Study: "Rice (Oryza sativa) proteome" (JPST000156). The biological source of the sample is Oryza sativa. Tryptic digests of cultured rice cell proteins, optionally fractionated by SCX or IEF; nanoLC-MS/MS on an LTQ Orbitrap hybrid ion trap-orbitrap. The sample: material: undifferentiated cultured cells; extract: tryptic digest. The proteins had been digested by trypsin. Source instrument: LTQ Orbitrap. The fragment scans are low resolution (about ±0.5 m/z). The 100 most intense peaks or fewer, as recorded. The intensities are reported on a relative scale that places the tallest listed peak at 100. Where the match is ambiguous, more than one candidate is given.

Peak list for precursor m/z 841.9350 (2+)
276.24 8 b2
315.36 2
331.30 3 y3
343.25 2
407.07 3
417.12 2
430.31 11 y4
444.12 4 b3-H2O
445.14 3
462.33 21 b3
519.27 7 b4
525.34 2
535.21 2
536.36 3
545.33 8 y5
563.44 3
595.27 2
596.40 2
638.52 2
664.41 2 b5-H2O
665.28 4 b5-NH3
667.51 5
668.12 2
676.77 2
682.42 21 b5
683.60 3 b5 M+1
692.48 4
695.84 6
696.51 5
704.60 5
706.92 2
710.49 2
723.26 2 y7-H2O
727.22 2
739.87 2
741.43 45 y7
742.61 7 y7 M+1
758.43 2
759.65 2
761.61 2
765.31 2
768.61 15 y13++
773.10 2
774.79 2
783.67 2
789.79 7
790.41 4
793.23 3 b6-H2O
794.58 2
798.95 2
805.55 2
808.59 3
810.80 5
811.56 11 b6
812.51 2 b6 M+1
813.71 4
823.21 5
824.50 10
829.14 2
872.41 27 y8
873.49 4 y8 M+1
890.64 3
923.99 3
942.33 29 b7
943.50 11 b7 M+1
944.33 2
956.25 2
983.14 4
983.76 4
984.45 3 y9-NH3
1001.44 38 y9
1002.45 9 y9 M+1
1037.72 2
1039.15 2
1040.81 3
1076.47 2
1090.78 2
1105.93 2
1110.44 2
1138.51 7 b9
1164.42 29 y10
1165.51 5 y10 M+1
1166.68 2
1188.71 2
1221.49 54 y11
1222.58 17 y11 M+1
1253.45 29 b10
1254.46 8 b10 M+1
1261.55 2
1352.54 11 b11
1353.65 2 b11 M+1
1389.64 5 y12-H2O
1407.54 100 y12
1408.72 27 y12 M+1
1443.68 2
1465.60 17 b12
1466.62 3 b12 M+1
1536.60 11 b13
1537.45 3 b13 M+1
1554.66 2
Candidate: FKWGYEMPVDVLAK 99%
Mods: none
Calculated mass: 1681.8538 Da
Error: +1.0 ppm
Matched intensity: 79%
Cleavages seen: 12 of 13
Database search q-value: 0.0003
Order not shown by the fragments: P8-V9